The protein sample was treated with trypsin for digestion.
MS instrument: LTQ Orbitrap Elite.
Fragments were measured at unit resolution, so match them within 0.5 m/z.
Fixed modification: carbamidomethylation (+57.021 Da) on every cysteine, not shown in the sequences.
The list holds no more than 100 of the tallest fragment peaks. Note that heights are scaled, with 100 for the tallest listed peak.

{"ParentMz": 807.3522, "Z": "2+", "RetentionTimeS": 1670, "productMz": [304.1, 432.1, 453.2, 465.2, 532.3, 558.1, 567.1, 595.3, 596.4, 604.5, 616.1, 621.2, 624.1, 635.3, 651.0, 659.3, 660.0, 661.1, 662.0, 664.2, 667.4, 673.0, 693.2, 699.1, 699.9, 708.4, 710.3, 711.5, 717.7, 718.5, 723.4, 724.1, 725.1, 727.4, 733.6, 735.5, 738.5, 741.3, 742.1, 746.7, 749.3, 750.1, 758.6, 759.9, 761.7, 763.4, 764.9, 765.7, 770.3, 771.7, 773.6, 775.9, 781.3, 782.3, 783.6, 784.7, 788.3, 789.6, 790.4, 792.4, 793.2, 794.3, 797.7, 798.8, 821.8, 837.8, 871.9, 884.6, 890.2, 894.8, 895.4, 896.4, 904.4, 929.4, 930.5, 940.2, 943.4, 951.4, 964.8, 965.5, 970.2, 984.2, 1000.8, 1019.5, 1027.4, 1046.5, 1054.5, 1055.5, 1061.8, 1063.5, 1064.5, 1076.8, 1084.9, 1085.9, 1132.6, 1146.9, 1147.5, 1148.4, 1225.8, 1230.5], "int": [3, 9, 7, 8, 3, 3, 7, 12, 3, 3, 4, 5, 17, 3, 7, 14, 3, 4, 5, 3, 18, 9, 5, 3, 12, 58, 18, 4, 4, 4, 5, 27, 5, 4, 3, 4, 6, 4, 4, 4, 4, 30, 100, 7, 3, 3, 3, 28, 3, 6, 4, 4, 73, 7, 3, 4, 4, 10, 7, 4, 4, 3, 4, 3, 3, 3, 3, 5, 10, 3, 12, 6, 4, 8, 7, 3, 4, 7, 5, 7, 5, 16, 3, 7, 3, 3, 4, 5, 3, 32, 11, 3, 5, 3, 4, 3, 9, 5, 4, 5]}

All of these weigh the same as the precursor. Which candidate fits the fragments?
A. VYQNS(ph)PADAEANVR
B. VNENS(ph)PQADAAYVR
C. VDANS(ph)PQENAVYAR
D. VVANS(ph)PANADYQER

D
b and y ions that find a matching peak: 1 for A, 2 for B, 5 for C and 14 for D.

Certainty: 99%
Marked peaks: 304.1 y2, 432.1 y3, 595.3 y4, 710.3 y5, 781.3 y6, 895.4 y7, 1063.5 y9, 1230.5 y10, 673.0 y11++, 708.4 y12++, 904.4 b9, 1019.5 b10, 1046.5 y9-NH3, 659.3 y12-H3PO4++, 453.2 b5-H3PO4, 735.5 b8-H3PO4, 758.6 precursor-H3PO4++, 596.4 y4 13C, 711.5 y5 13C, 782.3 y6 13C, 896.4 y7 13C, 1064.5 y9 13C